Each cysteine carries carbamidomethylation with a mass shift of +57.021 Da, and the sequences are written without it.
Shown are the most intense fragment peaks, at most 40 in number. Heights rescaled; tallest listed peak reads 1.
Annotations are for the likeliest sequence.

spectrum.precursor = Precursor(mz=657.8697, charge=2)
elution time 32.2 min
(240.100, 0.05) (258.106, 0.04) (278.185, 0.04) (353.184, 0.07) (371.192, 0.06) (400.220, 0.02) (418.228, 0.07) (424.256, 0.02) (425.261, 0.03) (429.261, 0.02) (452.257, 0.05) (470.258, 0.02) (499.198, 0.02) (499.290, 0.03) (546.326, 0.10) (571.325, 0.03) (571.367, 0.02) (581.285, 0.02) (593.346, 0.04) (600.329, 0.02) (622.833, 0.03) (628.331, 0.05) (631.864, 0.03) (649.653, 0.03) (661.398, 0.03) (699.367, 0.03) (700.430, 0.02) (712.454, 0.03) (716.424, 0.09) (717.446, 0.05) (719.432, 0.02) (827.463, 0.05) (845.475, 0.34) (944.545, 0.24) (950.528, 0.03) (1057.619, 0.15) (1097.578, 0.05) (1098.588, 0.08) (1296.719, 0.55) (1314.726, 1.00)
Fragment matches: 1314.73 prec | 845.48 y8 | 944.55 y9 | 1057.62 y10 | 546.33 y5 | 716.42 y7 | 353.18 b3-H2O | 418.23 y4 | 371.19 b3 | 1097.58 b10 | 240.10 b2-H2O | 827.46 y8-H2O | 452.26 b4-H2O | 258.11 b2 | 593.35 y11++ | 950.53 b9-H2O | 470.26 b4 | 581.29 b5-H2O | 400.22 y4-H2O
First choice: EQLVEGLKAEAK 99%
Formula: C57H99N15O20
Mass error: +4.4 ppm
Bond coverage: 8 of 11
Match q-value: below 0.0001
Species: Flavobacterium johnsoniae
Neutral mass: 1313.725 Da

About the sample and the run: The origin of the sample is Flavobacterium johnsoniae. Experimental condition: medium: CYE medium. Peptides were generated by digestion with trypsin. The mass spectrometer was timsTOF Pro.